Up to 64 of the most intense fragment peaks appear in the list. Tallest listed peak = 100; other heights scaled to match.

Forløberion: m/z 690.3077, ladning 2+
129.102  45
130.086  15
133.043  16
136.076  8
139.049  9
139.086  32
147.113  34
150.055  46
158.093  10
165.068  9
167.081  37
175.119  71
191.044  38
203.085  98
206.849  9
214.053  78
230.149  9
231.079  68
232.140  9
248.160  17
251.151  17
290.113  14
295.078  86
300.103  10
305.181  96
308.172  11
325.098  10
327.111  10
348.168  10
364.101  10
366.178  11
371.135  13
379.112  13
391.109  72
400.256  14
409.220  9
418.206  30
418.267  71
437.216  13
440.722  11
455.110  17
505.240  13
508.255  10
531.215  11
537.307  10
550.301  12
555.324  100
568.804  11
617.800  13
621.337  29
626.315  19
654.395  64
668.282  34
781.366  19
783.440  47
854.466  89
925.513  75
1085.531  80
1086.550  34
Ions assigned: 555.324 (y5), 305.181 (y3), 854.466 (y8), 295.078 (b2), 1085.531 (y10), 925.513 (y9), 391.109 (b3-CH4SO), 418.267 (y4), 231.079 (b2-CH4SO), 654.395 (y6), 783.440 (y7), 129.102 (y1-H2O), 147.113 (y1), 455.110 (b3), 251.151 (internal-HL), 248.160 (y2), 133.043 (Imm-C(cam)), 130.086 (y1-NH3), 400.256 (y4-H2O), 437.216 (internal-AEVH), 379.112 (internal-M(ox)C(cam)A), 366.178 (internal-EVH), 308.172 (internal-HLG), 348.168 (internal-EVH-H2O), 537.307 (y5-H2O), 409.220 (internal-HLGT), 230.149 (y2-H2O)
Peptide: M(ox)M(ox)C(cam)AAEVHLGTK
How sure: almost certain
Modified residues: oxidation on M1, oxidation on M2 and carbamidomethylation on C3
Monoisotopic mass: 1378.6043 Da
Precursor error: -2.5 ppm
Order not shown by the fragments: none

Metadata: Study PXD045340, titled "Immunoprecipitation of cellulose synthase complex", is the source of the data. Derived from Arabidopsis thaliana. Recorded for this sample: material: seedlings; genotype: expressing LTi6b-GFP; treatment: control bait LTi6b-GFP; time: 10 days old; extract: GFP-Trap immunoprecipitation, on-bead trypsin digest. enzyme=trypsin. Recorded with HCD fragmentation (instrument: Q Exactive).